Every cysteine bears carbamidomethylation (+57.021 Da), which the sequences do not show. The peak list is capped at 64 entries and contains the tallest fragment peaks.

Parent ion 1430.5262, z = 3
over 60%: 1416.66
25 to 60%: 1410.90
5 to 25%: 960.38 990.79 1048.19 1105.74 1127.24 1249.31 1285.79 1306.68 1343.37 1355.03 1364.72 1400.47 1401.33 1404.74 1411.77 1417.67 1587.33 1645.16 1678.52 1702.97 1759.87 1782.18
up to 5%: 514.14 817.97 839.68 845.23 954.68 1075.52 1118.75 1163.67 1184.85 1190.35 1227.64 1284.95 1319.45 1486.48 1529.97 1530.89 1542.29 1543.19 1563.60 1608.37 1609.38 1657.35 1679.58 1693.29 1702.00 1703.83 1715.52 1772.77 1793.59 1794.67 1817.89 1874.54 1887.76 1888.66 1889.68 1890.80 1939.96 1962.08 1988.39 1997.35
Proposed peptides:
1. LAADEDDDDDDEEDDDEDDDDDDFDDEEAEEKAPVK[Carbamyl]K 0.25
2. LAADEDDDDDDEEDDDEDDDDDDFDDEEAEEK[Carbamyl]APVKK 0.10
Observed mass: 4288.557 Da
Identified fragments, taking the likeliest candidate: b8 = 845.23; b9 = 960.38; b10 = 1075.52; y19(2+) = 1127.24; b11 = 1190.35; b12 = 1319.45; b14 = 1563.60; y27(2+) = 1608.37; b15 = 1678.52; b15 iso1 = 1679.58; b30-18(2+) = 1715.52; b16 = 1793.59; b16 iso1 = 1794.67

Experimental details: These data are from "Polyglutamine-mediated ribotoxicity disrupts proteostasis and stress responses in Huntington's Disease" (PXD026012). Organisms in this study: Homo sapiens and Mus musculus. The enzyme used for digestion was trypsin. Fragment m/z values are accurate only to about 0.5.